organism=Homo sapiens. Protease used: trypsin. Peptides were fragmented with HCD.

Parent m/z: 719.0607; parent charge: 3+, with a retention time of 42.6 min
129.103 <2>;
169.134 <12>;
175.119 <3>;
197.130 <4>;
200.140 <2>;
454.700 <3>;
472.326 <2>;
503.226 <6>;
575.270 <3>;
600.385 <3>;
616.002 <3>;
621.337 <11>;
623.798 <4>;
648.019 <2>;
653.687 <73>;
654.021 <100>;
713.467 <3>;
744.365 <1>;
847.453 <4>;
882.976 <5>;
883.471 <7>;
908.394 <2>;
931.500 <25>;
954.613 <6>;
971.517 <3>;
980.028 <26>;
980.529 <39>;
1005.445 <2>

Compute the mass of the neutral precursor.
2154.160 Da; that is (m/z − 1.00728) times 3.

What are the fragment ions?
175.119 y1 +R
472.326 y4 +LAL
600.385 y5 +Q
713.467 y6 +L
954.613 y8 +LQ
847.453 y14++
882.976 y15++ +A
931.500 y16++ +P
621.337 y16+++
980.028 y17++ +P
653.687 y17+++
197.130 b2 +PV
971.517 y17-NH3++
169.134 a2
654.021 y17+++ isotope
883.471 y15++ isotope
980.529 y17++ isotope

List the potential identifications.
PVPPASHRDEDLQLQLALR
Probability: 0.99
Not ruled out: none found